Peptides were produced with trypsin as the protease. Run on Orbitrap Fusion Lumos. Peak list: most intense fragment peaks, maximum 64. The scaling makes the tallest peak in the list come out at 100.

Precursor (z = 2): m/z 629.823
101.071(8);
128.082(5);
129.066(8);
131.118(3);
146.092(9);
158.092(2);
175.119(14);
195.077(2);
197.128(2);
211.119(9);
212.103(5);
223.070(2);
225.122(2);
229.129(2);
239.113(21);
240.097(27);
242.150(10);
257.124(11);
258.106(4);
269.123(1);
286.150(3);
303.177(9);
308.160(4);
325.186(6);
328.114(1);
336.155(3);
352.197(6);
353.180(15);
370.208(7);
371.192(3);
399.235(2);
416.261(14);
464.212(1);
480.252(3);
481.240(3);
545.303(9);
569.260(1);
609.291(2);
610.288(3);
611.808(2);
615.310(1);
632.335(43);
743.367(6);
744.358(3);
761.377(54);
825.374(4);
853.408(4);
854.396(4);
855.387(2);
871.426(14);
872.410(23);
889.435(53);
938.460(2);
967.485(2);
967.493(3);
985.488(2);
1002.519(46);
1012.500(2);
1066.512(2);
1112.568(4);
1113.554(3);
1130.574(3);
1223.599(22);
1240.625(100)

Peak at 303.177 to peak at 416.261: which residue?
The observed gap, 113.084, agrees with the residue mass of leucine or isoleucine (L/I), 113.084.

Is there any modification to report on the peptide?
No.

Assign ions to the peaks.
a(1)+	101.07
y(1)-NH3+	158.09
y(1)+	175.12
a(2)+	229.13
b(2)-H2O+	239.11
b(2)-NH3+	240.10
QL internal	242.15
b(2)+	257.12
QE internal	258.11
y(2)-NH3+	286.15
y(2)+	303.18
y(5)-NH3++	308.16
b(3)-H2O+	352.20
b(3)-NH3+	353.18
b(3)+	370.21
LQE internal	371.19
y(3)-NH3+	399.24
y(3)+	416.26
b(4)-H2O+	480.25
b(4)-NH3+	481.24
y(4)+	545.30
b(5)-NH3+	610.29
y(5)-NH3+	615.31
y(5)+	632.34
y(6)-H2O+	743.37
y(6)-NH3+	744.36
y(6)+	761.38
b(7)-H2O+	825.37
y(7)-H2O+	871.43
y(7)-NH3+	872.41
y(7)+	889.44
b(8)-H2O+	938.46
y(8)-NH3+	985.49
y(8)+	1002.52
b(9)-H2O+	1066.51
y(9)-H2O+	1112.57
y(9)-NH3+	1113.55
y(9)+	1130.57

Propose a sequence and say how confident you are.
QQLQESELQR (very strong)

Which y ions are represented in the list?
y1, y2, y3, y4, y5, y6, y7, y8 and y9.

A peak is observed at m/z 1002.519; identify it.
m/z 1002.519 = y(8)+; the last 8 residues (LQESELQR), charge 1+.